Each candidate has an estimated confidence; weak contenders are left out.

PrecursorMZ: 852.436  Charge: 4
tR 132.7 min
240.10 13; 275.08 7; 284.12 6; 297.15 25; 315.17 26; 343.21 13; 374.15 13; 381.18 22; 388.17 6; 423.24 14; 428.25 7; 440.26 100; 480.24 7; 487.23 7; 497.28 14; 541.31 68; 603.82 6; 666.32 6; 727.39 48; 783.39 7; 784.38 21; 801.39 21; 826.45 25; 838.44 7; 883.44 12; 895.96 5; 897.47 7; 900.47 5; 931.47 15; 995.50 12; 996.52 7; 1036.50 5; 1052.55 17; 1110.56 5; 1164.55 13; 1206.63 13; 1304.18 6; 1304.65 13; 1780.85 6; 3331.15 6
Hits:
- NTVLC(cam)NVVEQFLQADLAREPPADVWTPPAR (confident)
Mods: carbamidomethylation on C5
Theoretical neutral mass: 3405.7140 Da
Bonds covered: 14 of 29
Protein match: E3 ubiquitin/ISG15 ligase TRIM25 (TRIM25, Q14258)
Species: Homo sapiens
Order not shown by the fragments: N1-V3, C5-V7, E9-L12, L16-E19, P20-D23, P28-R30
Annotated peaks: 343.21 y3+; 440.26 y4+; 541.31 y5+; 727.39 y6+; 826.45 y7+; 1206.63 y11+; 603.82 y11++; 838.44 y15++; 895.96 y16++; 931.47 y17++; 995.50 y18++; 315.17 b3+; 428.25 b4+; 801.39 b7+; 900.47 b8+; 423.24 y4-NH3+; 297.15 b3-H2O+; 783.39 b7-H2O+; 883.44 b8-NH3+; 275.08 C(cam)N internal; 284.12 PAD internal; 374.15 C(cam)NV internal; 381.18 PPAD internal; 388.17 LC(cam)N internal; 480.24 PPADV internal; 487.23 VLC(cam)N internal; 666.32 PPADVW internal

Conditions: The sample under study is from Homo sapiens. Sample details: material: cultured cells; fraction: HILIC fraction 13. The digesting enzyme was trypsin. Fragmentation method: HCD.